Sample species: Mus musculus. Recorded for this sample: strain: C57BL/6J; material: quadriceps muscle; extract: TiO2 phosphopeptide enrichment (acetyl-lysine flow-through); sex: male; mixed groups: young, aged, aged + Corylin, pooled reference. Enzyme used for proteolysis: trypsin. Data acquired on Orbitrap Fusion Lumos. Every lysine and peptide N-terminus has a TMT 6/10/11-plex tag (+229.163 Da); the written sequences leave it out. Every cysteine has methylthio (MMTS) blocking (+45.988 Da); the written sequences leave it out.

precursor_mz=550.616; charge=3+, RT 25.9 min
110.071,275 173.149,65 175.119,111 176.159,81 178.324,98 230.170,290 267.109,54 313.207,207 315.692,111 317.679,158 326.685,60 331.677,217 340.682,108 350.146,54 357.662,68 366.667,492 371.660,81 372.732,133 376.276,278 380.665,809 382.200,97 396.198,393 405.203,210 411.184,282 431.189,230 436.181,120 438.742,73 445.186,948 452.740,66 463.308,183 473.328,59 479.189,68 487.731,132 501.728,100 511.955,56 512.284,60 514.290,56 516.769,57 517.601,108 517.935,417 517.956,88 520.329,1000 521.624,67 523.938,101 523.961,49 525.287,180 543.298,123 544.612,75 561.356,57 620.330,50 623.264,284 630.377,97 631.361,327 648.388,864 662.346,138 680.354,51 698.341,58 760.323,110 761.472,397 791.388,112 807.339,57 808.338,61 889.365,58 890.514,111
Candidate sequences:
* T(+79.97)PDHEIQGSK	confident, 99%
PTMs: phosphorylation on T1
Theoretical neutral mass: 1648.8227 Da
Intensity explained: 70%
Bond coverage: 8 of 9
Source protein: Myotilin (Myot, Q9JIF9)
Measured neutral mass: 1648.826 Da
Order not fixed by the main ion series: P2-D3
Fragment annotation: 376.276: y1 | 463.308: y2 | 520.329: y3 | 648.388: y4 | 761.472: y5 | 890.514: y6 | 514.290: y7++ | 620.330: y9++ | 411.184: b1 | 623.264: b3 | 760.323: b4 | 380.665: b4++ | 889.365: b5 | 445.186: b5++ | 501.728: b6++ | 630.377: y4-H2O | 631.361: y4-NH3 | 315.692: y4-H2O++ | 525.287: b3-H3PO4 | 662.346: b4-H3PO4 | 331.677: b4-H3PO4++ | 371.660: b4-H2O++ | 791.388: b5-H3PO4 | 396.198: b5-H3PO4++ | 436.181: b5-H2O++ | 452.740: b6-H3PO4++ | 516.769: b7-H3PO4++ | 517.956: precursor-H3PO4+++ | 544.612: precursor-H2O+++ | 267.109: HE internal | 350.146: PDH internal | 479.189: PDHE internal | 110.071: Imm-H | 230.170: intact tag